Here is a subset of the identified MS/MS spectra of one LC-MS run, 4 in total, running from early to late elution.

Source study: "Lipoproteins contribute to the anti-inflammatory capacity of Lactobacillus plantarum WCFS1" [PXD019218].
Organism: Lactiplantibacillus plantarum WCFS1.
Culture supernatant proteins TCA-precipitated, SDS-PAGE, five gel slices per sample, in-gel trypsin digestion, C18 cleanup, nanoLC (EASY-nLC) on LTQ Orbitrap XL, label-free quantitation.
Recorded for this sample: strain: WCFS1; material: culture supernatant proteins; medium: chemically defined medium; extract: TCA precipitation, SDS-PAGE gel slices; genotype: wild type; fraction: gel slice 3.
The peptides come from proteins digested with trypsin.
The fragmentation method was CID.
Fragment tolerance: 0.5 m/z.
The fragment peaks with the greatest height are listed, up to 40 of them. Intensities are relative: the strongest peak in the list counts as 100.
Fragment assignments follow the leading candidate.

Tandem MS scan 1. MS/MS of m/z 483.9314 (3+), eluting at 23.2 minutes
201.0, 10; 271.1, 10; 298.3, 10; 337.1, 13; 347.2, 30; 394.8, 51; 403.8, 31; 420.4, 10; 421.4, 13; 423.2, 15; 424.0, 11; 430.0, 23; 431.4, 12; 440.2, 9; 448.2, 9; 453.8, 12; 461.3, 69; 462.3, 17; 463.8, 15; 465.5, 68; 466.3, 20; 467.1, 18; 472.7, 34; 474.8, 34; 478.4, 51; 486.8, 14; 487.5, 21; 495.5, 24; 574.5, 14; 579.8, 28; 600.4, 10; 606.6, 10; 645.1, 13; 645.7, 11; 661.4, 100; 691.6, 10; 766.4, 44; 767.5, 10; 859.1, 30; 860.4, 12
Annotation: y3 +ATR = 347.2 | y4 +N = 461.3 | y5 +L = 574.5 | y10++ = 579.8 | y11++ +Y = 661.4 | b3 +KYR = 448.2 | b8++ = 495.5 | a3 = 420.4 | parent-H2O+++ = 478.4 | y4 M+1 = 462.3
Candidate peptides: {"KYRIEDALNATR": "probable, 90%"}

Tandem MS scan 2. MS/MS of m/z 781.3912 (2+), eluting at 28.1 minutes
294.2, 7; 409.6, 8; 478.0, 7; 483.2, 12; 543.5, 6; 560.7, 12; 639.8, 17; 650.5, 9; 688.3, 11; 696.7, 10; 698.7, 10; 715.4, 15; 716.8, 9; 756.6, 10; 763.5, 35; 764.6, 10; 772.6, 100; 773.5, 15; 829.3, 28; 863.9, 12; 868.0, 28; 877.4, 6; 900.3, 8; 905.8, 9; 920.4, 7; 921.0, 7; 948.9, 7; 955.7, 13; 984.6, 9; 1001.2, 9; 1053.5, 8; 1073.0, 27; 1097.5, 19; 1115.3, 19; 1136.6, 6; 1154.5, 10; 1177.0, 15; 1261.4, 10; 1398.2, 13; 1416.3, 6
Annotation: y2 +FK = 294.2 | y7 = 829.3 | y8 +A = 900.3 | y9 +T = 1001.2 | y10 +N = 1115.3 | y11++ +Y = 639.8 | y12++ +I = 696.7 | b9 = 877.4 | b11 +NY = 1154.5 | y10-H2O = 1097.5 | y11-NH3 = 1261.4 | b5-H2O = 543.5 | b7-H2O = 715.4 | b11-H2O = 1136.6 | parent-H2O++ = 772.6
Candidate peptides: {"GIIYNTAGSNYNFK": "confident, 99%"}

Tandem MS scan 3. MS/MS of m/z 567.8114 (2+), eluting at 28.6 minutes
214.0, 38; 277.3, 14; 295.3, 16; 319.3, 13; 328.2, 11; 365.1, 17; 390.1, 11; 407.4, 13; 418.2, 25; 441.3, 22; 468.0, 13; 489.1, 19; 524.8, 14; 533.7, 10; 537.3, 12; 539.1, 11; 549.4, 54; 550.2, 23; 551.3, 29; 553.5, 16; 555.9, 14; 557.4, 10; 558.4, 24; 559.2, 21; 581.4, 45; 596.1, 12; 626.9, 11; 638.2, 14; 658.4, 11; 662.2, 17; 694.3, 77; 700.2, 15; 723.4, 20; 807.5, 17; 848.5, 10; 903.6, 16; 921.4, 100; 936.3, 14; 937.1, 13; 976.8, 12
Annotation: y3 +GDK = 319.3 | y4 +V = 418.2 | y5 +Y = 581.4 | y6 +I = 694.3 | y7 +L = 807.5 | y8 +N = 921.4 | b2 +NV = 214.0 | b3 +N = 328.2 | b4 +L = 441.3 | b5-NH3 = 537.3
Candidate peptides: {"NVNLIYVGDK": "confident, 99%"}

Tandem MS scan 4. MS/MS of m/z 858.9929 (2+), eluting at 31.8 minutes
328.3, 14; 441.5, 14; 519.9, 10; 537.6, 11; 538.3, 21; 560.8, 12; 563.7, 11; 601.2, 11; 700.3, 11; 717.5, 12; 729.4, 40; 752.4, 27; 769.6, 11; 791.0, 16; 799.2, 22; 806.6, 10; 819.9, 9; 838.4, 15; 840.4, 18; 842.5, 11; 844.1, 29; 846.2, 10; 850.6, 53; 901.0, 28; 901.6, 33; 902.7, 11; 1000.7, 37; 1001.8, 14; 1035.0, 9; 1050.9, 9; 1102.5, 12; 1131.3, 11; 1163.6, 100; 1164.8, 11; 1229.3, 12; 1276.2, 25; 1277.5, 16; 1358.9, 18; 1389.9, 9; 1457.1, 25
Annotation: y5 = 601.2 | y6 +K = 729.4 | y8 +GD = 901.6 | y9 +V = 1000.7 | y10 +Y = 1163.6 | y12 +LI = 1389.9 | b3 +NVN = 328.3 | b4 +L = 441.5 | b6 +IY = 717.5 | b13 = 1457.1 | b5-NH3 = 537.6 | b6-NH3 = 700.3 | y8 M+1 = 902.7 | y9 M+1 = 1001.8 | y10 M+1 = 1164.8
Candidate peptides: {"NVNLIYVGDKLQVNK": "confident, 99%"}